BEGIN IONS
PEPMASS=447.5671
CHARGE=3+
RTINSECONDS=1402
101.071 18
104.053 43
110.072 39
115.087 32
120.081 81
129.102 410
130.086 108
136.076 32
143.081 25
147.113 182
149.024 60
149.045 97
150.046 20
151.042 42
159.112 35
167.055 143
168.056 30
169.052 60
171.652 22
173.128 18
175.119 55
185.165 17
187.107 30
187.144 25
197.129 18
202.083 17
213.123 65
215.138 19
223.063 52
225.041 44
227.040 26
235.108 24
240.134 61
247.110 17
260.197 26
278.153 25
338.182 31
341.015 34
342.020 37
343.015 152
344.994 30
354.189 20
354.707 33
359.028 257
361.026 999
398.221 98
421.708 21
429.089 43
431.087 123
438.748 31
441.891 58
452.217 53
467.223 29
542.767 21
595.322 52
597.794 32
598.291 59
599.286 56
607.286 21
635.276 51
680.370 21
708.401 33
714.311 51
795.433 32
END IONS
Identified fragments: 101.07 -> immonium Q; 104.05 -> immonium M; 120.08 -> b2-H2O^2; 129.10 -> y1-H2O; 130.09 -> y1-NH3; 147.11 -> y1; 240.13 -> b2-NH3; 278.15 -> y2; 421.71 -> y7^2; 441.89 -> parent-NH3^3; 452.22 -> y4; 542.77 -> y9^2; 597.79 -> b10^2; 598.29 -> y10-NH3^2; 599.29 -> y5; 714.31 -> y6
Peptide: KQLEKDFSSMK [near certain, 99%]
Elemental formula: C58H97N15O19S
Precursor error: -0.8 ppm
Bond coverage: 7 of 10
Protein: Large ribosomal subunit protein uL3 (RPL3, P39023)
Likely co-fragmented peptide: VSLKEYR [z=2] - 175.12 -> y1; 187.11 -> b2; 338.18 -> y2; 467.22 -> y3; 595.32 -> y4; 708.40 -> y5; 795.43 -> y6

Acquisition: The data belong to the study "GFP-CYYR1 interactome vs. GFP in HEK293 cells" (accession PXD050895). The sample was sourced from Homo sapiens. The sample: strain: HEK293; material: cell lysate; extract: GFP-Trap affinity pull-down. Protease used: trypsin. Fragmentation: HCD; instrument: Q Exactive HF-X.